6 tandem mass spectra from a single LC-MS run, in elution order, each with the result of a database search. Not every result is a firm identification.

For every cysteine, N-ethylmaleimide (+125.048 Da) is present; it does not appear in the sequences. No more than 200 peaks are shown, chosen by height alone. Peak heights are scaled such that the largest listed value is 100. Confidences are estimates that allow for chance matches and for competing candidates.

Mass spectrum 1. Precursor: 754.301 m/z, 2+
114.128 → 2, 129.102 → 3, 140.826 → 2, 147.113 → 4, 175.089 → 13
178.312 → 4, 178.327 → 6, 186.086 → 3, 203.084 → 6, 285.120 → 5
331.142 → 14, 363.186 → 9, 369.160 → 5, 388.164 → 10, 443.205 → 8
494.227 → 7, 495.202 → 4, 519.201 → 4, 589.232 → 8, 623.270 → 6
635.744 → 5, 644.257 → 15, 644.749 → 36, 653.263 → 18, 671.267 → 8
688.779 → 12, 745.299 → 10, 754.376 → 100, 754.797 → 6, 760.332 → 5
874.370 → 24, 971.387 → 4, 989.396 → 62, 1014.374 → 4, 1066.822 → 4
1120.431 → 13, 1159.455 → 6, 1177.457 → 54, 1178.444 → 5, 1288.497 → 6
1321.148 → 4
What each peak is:
* 147.113 = y1 +K
* 363.186 = y3 +SE
* 494.227 = y4 +M
* 623.270 = y5 +E
* 760.332 = y6 +H
* 874.370 = y8 +GG
* 989.396 = y9 +N[Deamidated]
* 495.202 = y9²⁺
* 1120.431 = y10 +M
* 1177.457 = y11 +G
* 589.232 = y11²⁺
* 653.263 = y12²⁺ +Q
* 688.779 = y13²⁺ +A
* 203.084 = b2 +MA
* 331.142 = b3 +Q
* 388.164 = b4 +G
* 519.201 = b5 +M
* 1014.374 = b10
* 129.102 = y1-H2O
* 971.387 = y9-H2O
* 1159.455 = y11-H2O
* 1288.497 = y12-NH3
* 644.257 = y12-H2O²⁺
* 644.749 = y12-NH3²⁺
* 175.089 = a2
* 745.299 = precursor-H2O²⁺
* 186.086 = int(QG)
Candidate: MAQGMN[Deamidated]GGHEMSEK
Certainty: very high
Competing matches: nothing close

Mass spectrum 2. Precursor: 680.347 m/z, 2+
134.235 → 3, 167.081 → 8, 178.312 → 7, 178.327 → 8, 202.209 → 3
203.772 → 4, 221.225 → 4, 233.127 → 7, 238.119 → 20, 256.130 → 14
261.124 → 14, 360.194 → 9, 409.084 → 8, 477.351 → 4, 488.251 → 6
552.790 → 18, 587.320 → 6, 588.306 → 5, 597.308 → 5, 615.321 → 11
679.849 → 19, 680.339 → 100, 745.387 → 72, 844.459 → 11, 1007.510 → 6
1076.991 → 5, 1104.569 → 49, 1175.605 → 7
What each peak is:
* 745.387 = y7
* 844.459 = y8 +V
* 1007.510 = y9 +Y
* 1104.569 = y10 +P
* 552.790 = y10²⁺
* 1175.605 = y11 +A
* 588.306 = y11²⁺
* 256.130 = b3 +PSA
* 615.321 = b6 +PYV
* 167.081 = b2-H2O
* 238.119 = b3-H2O
* 597.308 = b6-H2O
* 587.320 = a6
* 233.127 = int(PY-CO)
* 261.124 = int(PY)
* 360.194 = int(PYV)
Candidate: PSAPYVPSSQAQK
Certainty: high
Competing matches: nothing close

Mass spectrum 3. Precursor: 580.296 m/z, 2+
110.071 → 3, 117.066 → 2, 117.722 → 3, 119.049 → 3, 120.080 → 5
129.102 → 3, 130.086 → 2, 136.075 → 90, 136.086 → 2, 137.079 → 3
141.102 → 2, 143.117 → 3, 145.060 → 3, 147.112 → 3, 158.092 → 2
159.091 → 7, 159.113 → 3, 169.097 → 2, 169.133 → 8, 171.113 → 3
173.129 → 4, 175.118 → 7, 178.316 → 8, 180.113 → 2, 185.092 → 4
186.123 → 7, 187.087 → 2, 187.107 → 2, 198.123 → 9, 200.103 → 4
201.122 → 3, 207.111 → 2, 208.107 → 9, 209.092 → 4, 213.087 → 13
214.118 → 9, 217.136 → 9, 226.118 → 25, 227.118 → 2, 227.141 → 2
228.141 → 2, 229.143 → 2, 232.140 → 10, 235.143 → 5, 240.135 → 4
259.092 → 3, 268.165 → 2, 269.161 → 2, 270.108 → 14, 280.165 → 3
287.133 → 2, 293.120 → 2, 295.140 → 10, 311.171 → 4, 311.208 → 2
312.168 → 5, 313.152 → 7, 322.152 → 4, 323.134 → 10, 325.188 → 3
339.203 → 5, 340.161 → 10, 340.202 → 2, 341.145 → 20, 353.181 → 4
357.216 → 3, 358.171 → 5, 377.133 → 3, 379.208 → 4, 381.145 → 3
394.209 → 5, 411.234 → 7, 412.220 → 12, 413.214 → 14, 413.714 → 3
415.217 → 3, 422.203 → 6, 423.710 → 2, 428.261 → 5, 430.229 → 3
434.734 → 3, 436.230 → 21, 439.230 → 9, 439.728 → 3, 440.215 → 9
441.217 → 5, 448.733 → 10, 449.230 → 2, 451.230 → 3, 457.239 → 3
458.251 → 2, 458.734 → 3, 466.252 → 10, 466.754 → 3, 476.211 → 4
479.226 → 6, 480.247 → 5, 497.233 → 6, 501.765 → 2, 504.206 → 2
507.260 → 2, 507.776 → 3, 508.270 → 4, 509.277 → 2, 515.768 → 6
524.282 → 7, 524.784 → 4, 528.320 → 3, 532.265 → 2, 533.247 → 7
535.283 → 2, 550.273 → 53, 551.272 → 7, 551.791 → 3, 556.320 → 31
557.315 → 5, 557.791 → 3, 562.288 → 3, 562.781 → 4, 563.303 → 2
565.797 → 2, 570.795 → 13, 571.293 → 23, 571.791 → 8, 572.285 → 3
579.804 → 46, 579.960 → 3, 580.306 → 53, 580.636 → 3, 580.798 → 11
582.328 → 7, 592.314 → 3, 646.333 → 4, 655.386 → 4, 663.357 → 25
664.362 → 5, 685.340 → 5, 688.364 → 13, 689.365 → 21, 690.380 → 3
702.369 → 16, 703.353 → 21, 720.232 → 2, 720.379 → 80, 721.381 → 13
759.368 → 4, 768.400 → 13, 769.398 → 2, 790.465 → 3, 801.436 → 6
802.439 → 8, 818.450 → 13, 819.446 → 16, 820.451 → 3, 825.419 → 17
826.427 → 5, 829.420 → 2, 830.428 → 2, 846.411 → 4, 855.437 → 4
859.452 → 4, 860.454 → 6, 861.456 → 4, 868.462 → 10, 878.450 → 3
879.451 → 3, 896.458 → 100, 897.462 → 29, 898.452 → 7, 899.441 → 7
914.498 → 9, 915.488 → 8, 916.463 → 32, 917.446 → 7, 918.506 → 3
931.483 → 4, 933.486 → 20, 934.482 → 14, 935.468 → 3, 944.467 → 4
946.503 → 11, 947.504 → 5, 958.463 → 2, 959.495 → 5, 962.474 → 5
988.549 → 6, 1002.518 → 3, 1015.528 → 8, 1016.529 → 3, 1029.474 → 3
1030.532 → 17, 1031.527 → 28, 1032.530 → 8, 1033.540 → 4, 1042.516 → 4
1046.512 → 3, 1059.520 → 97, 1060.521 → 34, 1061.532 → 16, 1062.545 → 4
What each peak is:
* 175.118 = y1 +R
* 232.140 = y2 +G
* 379.208 = y3 +F
* 436.230 = y4 +G
* 550.273 = y5 +N
* 663.357 = y6 +I
* 720.379 = y7 +G
* 819.446 = y8 +V
* 916.463 = y9 +N[Ammonia-loss]
* 458.734 = y9²⁺
* 1015.528 = y10 +V
* 508.270 = y10²⁺
* 145.060 = b2 +GS
* 341.145 = b4 +VN[Ammonia-loss]
* 440.215 = b5 +V
* 497.233 = b6 +G
* 158.092 = y1-NH3
* 533.247 = y5-NH3
* 646.333 = y6-NH3
* 703.353 = y7-NH3
* 899.441 = y9-NH3
* 226.118 = b3-H2O
* 323.134 = b4-H2O
* 422.203 = b5-H2O
* 479.226 = b6-H2O
* 592.314 = b7-H2O
* 117.066 = a2
* 313.152 = a4
* 412.220 = a5
* 571.293 = precursor-H2O²⁺
* 353.181 = int(VN[Ammonia-loss]VG)
* 120.080 = imm F
* 227.118 = b3-H2O M+1
* 441.217 = b5 M+1
* 551.272 = y5 M+1
* 571.791 = precursor-H2O²⁺ M+1
* 664.362 = y6 M+1
* 721.381 = y7 M+1
* 820.451 = y8 M+1
* 1016.529 = y10 M+1
Candidate: GSVN[Ammonia-loss]VGINGFGR
Certainty: moderate
Competing matches: nothing close

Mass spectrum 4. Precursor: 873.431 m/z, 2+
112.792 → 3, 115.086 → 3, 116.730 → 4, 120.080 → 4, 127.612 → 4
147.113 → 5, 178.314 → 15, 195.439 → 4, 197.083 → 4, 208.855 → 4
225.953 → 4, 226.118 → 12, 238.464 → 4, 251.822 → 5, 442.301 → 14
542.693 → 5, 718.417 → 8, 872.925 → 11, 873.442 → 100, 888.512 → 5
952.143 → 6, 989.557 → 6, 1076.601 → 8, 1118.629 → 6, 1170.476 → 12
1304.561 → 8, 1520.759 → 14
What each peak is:
* 147.113 = y1 +K
* 442.301 = y4 +PVV
* 718.417 = y6 +FE
* 888.512 = y8 +AV
* 989.557 = y9 +T
* 1076.601 = y10 +S
* 1520.759 = y14
* 226.118 = b2 +PQ
* 1304.561 = b12
* 120.080 = imm F
Candidate: PQGEEESTAVFEPVVK
Certainty: high
Competing matches: nothing close

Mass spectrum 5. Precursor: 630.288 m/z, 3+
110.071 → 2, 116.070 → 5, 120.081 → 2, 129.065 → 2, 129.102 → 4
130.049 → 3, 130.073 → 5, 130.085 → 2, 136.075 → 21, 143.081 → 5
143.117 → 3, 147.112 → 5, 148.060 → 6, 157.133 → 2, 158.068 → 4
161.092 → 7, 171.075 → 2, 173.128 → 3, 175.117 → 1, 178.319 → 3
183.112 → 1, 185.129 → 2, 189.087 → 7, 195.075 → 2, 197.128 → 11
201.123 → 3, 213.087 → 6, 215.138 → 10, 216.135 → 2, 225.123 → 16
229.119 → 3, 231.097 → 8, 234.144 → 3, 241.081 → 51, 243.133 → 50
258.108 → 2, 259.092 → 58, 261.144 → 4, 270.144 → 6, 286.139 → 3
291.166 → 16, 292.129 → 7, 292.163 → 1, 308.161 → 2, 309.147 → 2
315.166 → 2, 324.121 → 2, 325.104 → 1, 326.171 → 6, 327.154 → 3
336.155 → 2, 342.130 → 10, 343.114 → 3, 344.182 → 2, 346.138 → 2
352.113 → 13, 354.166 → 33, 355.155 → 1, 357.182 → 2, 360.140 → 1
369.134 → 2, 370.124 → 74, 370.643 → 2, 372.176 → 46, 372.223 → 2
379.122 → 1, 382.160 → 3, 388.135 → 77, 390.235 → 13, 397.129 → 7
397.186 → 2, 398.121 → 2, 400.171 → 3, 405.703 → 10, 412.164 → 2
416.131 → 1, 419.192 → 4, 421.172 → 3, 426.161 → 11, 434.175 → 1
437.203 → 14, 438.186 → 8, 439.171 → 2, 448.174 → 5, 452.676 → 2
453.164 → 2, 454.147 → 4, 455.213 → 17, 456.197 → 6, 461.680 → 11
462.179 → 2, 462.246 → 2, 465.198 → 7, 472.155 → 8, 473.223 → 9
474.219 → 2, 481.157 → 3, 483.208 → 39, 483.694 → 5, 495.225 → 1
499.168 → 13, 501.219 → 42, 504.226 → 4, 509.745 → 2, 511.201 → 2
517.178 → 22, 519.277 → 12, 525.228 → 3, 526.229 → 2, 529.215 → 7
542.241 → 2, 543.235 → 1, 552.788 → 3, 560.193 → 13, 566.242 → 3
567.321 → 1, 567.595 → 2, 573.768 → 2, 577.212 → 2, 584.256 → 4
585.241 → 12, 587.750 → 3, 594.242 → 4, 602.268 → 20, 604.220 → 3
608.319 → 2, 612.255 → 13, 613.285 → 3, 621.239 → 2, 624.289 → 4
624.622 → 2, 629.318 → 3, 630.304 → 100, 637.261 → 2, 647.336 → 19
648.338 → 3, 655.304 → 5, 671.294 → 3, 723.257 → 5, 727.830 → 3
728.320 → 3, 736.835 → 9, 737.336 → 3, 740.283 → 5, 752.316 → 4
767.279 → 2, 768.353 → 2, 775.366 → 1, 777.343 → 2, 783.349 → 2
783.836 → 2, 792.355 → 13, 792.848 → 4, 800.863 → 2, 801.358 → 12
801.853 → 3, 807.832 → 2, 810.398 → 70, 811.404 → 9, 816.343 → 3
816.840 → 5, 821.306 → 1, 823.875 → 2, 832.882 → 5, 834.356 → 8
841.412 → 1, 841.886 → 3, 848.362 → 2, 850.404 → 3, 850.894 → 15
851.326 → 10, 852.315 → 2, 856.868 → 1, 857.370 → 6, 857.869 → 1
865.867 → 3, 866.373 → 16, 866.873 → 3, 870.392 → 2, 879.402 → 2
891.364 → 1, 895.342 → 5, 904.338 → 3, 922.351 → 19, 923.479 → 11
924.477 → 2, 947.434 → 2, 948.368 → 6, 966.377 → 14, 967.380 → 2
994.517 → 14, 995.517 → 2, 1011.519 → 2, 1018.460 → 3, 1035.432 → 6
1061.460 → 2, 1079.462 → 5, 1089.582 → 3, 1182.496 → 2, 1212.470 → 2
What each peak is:
* 147.112 = y1 +K
* 234.144 = y2 +S
* 291.166 = y3 +G
* 390.235 = y4 +V
* 519.277 = y5 +E
* 647.336 = y6 +Q
* 810.398 = y7 +Y
* 405.703 = y7²⁺
* 923.479 = y8 +I
* 462.246 = y8²⁺
* 994.517 = y9 +A
* 801.358 = y13²⁺
* 850.894 = y14²⁺ +V
* 567.595 = y14³⁺
* 189.087 = b2 +ST
* 604.220 = b5 +VE[Cation:Al]Y
* 767.279 = b6 +Y
* 895.342 = b7 +Q
* 966.377 = b8 +A
* 1079.462 = b9 +I
* 129.102 = y1-H2O
* 130.085 = y1-NH3
* 216.135 = y2-H2O
* 372.223 = y4-H2O
* 315.166 = y6-H2O²⁺
* 397.186 = y7-NH3²⁺
* 552.788 = y10-H2O²⁺
* 792.355 = y13-H2O²⁺
* 841.886 = y14-H2O²⁺
* 171.075 = b2-H2O
* 270.144 = b3-H2O
* 948.368 = b8-H2O
* 1061.460 = b9-H2O
* 161.092 = a2
* 624.289 = precursor-H2O³⁺
* 286.139 = int(EVG)
* 421.172 = int(YQE)
* 526.229 = int(YYQA)
* 136.075 = imm Y
* 624.622 = precursor-H2O³⁺ M+1
* 648.338 = y6 M+1
* 801.853 = y13²⁺ M+1
* 811.404 = y7 M+1
* 924.477 = y8 M+1
* 967.380 = b8 M+1
* 995.517 = y9 M+1
Candidate: STVEYYQAIYQEVGSK plus an aluminium ion in place of three protons (+23.958 Da), site not determined
Certainty: high
Competing matches: nothing close

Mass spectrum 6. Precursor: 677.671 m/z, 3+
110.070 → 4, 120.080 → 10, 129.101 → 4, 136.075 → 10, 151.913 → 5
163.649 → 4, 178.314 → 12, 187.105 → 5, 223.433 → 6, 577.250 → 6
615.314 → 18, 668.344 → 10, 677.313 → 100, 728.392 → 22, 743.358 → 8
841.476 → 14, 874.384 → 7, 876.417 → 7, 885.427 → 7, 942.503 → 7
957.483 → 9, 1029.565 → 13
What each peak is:
* 615.314 = y5
* 728.392 = y6 +L
* 841.476 = y7 +L
* 1029.565 = y9 +ST
* 874.384 = b10
* 129.101 = y1-H2O
* 885.427 = y18-H2O²⁺
* 743.358 = b16-H2O²⁺
* 120.080 = imm F
Candidate: KDPSSTGGGSQSTLLSFFSK
Certainty: high
Competing matches: nothing close

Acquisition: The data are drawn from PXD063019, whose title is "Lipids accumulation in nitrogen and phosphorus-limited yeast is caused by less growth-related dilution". Species listed for the study: Yarrowia lipolytica and Rhodotorula toruloides. Recorded for this sample: strain: IFO0880; material: cells; method: label-free data-dependent acquisition, Orbitrap Fusion Lumos. Cleaved with trypsin. Dissociation method: HCD.